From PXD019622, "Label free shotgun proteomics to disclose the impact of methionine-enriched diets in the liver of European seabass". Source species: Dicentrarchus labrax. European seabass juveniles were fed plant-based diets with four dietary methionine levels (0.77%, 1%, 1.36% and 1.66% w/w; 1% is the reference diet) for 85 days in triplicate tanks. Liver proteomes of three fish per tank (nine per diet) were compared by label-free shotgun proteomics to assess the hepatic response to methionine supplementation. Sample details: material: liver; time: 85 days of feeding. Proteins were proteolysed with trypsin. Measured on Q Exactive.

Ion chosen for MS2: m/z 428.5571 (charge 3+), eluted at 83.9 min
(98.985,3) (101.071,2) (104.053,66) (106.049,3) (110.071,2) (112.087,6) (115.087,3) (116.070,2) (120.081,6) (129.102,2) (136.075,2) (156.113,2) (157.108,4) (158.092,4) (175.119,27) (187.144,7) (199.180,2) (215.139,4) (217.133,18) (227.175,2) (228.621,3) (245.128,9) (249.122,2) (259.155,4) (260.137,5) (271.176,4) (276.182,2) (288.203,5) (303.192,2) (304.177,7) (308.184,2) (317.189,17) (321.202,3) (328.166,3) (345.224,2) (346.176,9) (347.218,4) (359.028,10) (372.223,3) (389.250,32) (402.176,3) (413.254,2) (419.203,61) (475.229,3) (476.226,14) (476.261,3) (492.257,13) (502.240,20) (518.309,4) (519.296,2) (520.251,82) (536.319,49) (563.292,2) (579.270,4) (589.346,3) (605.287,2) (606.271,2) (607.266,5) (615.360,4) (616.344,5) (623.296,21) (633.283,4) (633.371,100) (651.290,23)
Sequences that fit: {"RFDTMPFTLR": "99%"}
Mods: none; Elemental formula: C58H90N16O15S; Mass error: +0.2 ppm; Intensity explained: 87%; Backbone bonds with an ion: 8 of 9; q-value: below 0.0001
Fragment ions: 633.371: y5 | 520.251: b4 | 104.053: immonium M | 419.203: b3 | 536.319: y4 | 389.250: y3 | 175.119: y1 | 651.290: b5 | 623.296: a5 | 502.240: b4-H2O | 217.133: internal PF-CO | 317.189: y5^2 | 492.257: a4 | 346.176: internal PFT | 245.128: internal PF | 304.177: b2 | 187.144: internal TL-CO | 120.081: immonium F | 112.087: immonium R-NH3 | 288.203: y2 | 616.344: y5-NH3 | 215.139: internal TL | 518.309: y4-H2O | 158.092: y1-NH3 | 271.176: y2-NH3 | 157.108: y1-H2O | 615.360: y5-H2O | 633.283: b5-H2O | 402.176: b3-NH3 | 328.166: internal PFT-H2O | 372.223: y3-NH3 | 276.182: a2 | 308.184: y5-H2O^2 | 519.296: y4-NH3 | 249.122: internal FT